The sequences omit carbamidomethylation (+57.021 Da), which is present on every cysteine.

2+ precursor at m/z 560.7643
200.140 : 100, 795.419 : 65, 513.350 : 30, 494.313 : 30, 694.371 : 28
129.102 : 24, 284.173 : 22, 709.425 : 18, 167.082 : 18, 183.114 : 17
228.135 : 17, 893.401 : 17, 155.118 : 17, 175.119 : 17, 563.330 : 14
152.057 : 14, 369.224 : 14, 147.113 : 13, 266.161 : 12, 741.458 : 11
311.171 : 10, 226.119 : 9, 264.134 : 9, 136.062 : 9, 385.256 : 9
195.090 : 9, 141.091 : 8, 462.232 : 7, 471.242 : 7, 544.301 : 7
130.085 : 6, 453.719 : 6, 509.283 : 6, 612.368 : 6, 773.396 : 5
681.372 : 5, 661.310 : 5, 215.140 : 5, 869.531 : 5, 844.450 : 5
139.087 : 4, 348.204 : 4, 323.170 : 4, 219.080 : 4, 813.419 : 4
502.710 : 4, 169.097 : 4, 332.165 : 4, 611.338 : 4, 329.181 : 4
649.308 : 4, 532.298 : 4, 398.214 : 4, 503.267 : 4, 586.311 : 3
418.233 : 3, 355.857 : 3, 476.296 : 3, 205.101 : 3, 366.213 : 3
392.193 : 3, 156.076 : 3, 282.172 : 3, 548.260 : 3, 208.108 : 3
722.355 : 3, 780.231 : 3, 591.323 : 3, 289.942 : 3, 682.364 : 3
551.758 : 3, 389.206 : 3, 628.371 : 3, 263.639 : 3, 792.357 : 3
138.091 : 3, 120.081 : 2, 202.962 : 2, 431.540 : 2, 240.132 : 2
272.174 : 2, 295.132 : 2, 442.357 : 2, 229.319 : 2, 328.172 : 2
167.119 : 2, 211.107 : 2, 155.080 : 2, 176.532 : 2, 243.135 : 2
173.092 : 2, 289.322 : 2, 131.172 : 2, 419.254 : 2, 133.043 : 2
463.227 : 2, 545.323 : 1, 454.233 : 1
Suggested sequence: NLTMS(ph)PLHK [0.99]
Modifications: phosphorylation on S5 | Elemental formula: C45H78N13O16PS | Calculated mass: 1119.5148 Da | Precursor error: -0.7 ppm | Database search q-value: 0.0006 | Order not fixed by the main ion series: N1-L2, P6-L7
Fragment annotation:
129.102 y1-H2O
130.085 y1-NH3
147.113 y1
200.140 a2
211.107 b2-NH3
215.140 internal LT
228.135 b2
266.161 y2-H2O
282.172 y5-H3PO4^2
284.173 y2
311.171 b3-H2O
329.181 b3
348.204 internal PLH
398.214 y7-H3PO4^2
494.313 y4
551.758 parent-H2O^2
563.330 y5-H3PO4
661.310 y5
694.371 y6-H3PO4
792.357 y6
795.419 y7-H3PO4
893.401 y7

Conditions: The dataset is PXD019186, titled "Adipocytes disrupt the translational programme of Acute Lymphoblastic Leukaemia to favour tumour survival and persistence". Material from Homo sapiens was analysed. Conditions of this sample: strain: Nalm-6; material: leukaemia cells isolated from co-culture; health: acute lymphoblastic leukaemia; medium: RPMI 1640 with 10% FBS; extract: phosphopeptides (TiO2 enrichment). The peptides come from proteins digested with trypsin. Which instrument? Q Exactive.